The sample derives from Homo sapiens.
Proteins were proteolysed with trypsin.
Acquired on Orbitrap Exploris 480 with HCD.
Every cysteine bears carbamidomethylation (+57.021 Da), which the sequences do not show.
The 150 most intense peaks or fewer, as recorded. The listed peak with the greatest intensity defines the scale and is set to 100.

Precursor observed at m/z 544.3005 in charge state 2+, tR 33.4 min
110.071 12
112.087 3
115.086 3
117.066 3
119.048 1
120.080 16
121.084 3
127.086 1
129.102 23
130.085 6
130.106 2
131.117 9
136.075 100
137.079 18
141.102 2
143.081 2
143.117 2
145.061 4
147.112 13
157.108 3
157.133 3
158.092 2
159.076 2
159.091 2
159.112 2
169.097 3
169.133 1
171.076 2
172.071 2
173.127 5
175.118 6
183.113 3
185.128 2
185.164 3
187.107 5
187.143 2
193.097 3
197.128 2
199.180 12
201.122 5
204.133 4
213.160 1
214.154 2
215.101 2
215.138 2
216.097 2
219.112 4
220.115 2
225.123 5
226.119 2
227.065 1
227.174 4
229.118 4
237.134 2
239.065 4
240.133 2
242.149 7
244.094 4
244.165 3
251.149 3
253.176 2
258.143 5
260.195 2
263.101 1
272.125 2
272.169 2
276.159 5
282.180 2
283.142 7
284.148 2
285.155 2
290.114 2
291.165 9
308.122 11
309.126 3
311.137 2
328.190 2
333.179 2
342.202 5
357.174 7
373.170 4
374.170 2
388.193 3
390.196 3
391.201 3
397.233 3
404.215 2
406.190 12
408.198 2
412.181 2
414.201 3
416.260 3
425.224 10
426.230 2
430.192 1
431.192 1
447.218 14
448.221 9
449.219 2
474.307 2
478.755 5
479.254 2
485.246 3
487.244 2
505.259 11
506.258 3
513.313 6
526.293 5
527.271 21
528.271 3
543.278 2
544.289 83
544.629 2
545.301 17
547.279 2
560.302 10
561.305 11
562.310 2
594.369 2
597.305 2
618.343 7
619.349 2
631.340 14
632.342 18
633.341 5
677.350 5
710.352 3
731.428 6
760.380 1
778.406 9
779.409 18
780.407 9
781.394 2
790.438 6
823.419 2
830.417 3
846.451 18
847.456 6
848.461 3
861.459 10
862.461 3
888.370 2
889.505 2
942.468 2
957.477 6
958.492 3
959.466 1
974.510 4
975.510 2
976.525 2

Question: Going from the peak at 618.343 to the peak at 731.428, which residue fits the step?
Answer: Gap 113.085: leucine or isoleucine (L/I), residue mass 113.084.

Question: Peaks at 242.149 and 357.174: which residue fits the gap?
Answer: A difference of 115.025 is observed; it matches aspartate (D), residue mass 115.027.

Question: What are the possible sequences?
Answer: IQDLLVDSGK
Estimated confidence: very high, 99%

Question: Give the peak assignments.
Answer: 129.102 = y1-H2O | 846.451 = y8 | 147.112 = y1 | 406.190 = y4 | 505.259 = y5 | 291.165 = y3 | 618.343 = y6 | 357.174 = b3 | 242.149 = b2 | 130.085 = y1-NH3 | 957.477 = y9-NH3 | 847.456 = y8 13C | 731.428 = y7 | 342.202 = internal DLL | 225.123 = b2-NH3 | 478.755 = y9-H2O²⁺ | 187.107 = y2-NH3 | 974.510 = y9 | 204.133 = y2 | 848.461 = y8 13C2 | 506.258 = y5 13C | 479.254 = y9-H2O²⁺ 13C | 487.244 = y5-H2O | 619.349 = y6 13C | 130.106 = y1-H2O 13C | 214.154 = a2 | 975.510 = y9 13C
Another precursor seems to contribute: SGYFALGNEK (2+), giving 145.061 = b2 | 308.122 = b3 | 390.196 = y3 | 447.218 = y4 | 560.302 = y5 | 631.340 = y6 | 778.406 = y7